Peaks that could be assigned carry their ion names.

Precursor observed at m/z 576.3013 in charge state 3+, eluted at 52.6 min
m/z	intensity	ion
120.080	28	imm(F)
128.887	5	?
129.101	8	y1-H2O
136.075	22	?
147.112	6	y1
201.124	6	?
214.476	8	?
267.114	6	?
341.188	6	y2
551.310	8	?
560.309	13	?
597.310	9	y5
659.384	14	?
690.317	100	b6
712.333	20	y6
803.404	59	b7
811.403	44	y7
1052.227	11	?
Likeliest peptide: RGDFVDILVDGAQH[Carbamidomethyl]K
Certainty: 0.90
Modified residues: carbamidomethylation on H14
Calculated mass: 1725.8798 Da
Error: +1.3 ppm
Explained intensity: 75%
Backbone bonds with an ion: 7 of 14

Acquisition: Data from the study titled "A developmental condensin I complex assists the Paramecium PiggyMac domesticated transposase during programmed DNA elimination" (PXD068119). The material is from Paramecium tetraurelia. Proteins were subjected to digestion with trypsin. MS/MS acquired on timsTOF Pro 2.